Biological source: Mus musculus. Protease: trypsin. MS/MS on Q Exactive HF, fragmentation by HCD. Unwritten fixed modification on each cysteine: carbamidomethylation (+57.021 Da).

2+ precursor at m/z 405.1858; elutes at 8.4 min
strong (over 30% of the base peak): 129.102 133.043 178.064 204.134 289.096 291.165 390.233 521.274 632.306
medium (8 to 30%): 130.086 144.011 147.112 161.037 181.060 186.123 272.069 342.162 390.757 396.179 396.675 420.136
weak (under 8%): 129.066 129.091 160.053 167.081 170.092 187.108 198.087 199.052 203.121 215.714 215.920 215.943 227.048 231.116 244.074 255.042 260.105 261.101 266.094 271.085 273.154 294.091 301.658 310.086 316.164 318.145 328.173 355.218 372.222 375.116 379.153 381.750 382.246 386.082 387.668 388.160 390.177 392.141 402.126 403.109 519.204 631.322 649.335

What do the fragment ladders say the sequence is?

The 2+ precursor at m/z 405.1858 corresponds to a neutral mass of 808.357 Da.

y ladder from the C-terminus, baseline water + proton = 19.018:
y1 147.112: +128.094 = K
y2 204.134: +57.022 = G
y3 291.165: +87.031 = S
y4 390.233: +99.068 = V
y5 521.274: +131.041 = M
y6 649.335: +128.061 = Q
From the last y ion up to MH+: 160.03 = C(+57.02)

Beginning at a proton (1.007), read the b ions from the N-terminus:
b2 289.096: +288.089 = perhaps C(+57.02) + Q (order unknown)
b3 420.136: +131.040 = M
b4 519.204: +99.068 = V
From the last b ion up to MH+ less water: 272.15 = an unresolved gap

Peptide: CQMVSGK | calculated mass: 808.357 Da.

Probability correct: 99%
Ions assigned:
- y(3), 291.165
- a(1), 133.043
- y(5), 521.274
- b(2), 289.096
- y(2), 204.134
- y(1)-H2O, 129.102
- y(4), 390.233
- y(6)-NH3, 632.306
- y(1), 147.112
- b(2)-NH3, 272.069
- y(1)-NH3, 130.086
- b(3), 420.136
- precursor-H2O(2+), 396.179
- precursor-NH3(2+), 396.675
- y(2)-H2O, 186.123
- MV-CO internal, 203.121
- b(2)-H2O, 271.085
- y(6), 649.335
- b(3)-NH3, 403.109
- y(3)-H2O, 273.154
- MV internal, 231.116
- y(6)-H2O(2+), 316.164
- y(2)-NH3, 187.108
- b(3)-H2O, 402.126
- y(6)-H2O, 631.322
- y(4)-H2O, 372.222
- b(4), 519.204
- a(3), 392.141
- MVS internal, 318.145
- a(2), 261.101
- QM internal, 260.105